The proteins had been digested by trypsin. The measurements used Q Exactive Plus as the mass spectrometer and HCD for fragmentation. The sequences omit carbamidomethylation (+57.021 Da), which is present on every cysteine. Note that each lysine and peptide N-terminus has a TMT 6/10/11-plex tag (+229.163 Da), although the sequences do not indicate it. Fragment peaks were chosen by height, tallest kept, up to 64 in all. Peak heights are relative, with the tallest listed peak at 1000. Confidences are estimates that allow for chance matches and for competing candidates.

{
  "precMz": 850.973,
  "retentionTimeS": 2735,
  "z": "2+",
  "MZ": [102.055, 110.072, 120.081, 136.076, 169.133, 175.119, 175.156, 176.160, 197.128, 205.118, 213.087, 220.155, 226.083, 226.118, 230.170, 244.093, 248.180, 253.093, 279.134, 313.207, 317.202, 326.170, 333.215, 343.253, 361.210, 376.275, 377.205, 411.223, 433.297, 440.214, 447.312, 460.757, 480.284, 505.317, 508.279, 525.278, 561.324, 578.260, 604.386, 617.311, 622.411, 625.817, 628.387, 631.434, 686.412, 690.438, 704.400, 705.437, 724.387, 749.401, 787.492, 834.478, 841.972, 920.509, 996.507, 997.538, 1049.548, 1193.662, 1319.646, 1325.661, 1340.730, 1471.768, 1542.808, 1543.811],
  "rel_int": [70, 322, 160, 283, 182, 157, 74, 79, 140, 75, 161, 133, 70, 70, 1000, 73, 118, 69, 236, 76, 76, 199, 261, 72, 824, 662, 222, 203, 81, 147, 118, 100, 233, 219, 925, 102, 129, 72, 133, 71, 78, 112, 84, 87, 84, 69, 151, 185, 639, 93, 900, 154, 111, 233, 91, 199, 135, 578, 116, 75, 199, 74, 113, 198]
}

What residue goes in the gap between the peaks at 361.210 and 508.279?
Subtraction gives 147.069, which matches the residue mass of phenylalanine (F) (147.068).

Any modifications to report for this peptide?
No.

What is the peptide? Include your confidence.
MFPVYETVEK (confidence 99%)

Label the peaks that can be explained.
y1 376.275 | y2 505.317 | y3 604.386 | y4 705.437 | y5 834.478 | y6 997.538 | y8 1193.662 | y9 1340.730 | b1 361.210 | b2 508.279 | b4 704.400 | b6 996.507 | b9 1325.661 | a1 333.215 | a2 480.284 | precursor-H2O 2+ 841.972 | int. PV-CO 169.133 | int. PV 197.128 | E immonium 102.055 | F immonium 120.081 | Y immonium 136.076 | cleaved tag 230.170

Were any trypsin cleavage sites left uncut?
None were missed.